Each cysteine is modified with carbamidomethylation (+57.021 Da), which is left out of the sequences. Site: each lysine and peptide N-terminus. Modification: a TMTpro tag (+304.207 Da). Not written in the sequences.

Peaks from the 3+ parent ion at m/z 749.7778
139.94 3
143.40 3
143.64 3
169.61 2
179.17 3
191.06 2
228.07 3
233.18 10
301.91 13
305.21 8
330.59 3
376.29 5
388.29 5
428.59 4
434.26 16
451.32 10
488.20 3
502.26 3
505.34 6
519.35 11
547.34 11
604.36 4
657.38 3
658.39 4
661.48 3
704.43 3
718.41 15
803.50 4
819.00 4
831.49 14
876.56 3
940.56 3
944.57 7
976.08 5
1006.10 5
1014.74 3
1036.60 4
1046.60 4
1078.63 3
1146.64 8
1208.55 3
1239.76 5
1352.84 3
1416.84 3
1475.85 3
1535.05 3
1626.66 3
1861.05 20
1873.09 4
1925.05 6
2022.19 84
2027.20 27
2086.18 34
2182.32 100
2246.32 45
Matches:
1. EIGNIISDAM(+15.99)KK | very strong, 99%
Modified residues: oxidation on M10; Molecular formula: C80[13C]21H174N18[15N]6O29S; Calculated monoisotopic mass: 2246.3126 Da; Share of listed intensity explained: 21%; Neutral mass: 2246.312 Da; Residues whose order the peaks leave open: S7-D8, A9-K11
Ion assignments: intact tag at 305.21, b1 at 434.26, y1 at 451.32, a2 at 519.35, b2 at 547.34, b3 at 604.36, b4 at 718.41, a5 at 803.50, b5 at 831.49, b6 at 944.57, b8 at 1146.64, y6-CH4SO at 1239.76, y7-CH4SO at 1352.84, y7 at 1416.84

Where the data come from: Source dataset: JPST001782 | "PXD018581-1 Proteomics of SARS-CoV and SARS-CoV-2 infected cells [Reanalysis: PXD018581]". Recorded for this sample: organism: Homo sapiens; strain: H1299; material: cells. Protein digestion was performed with trypsin. The peptides were measured on Q Exactive HF-X.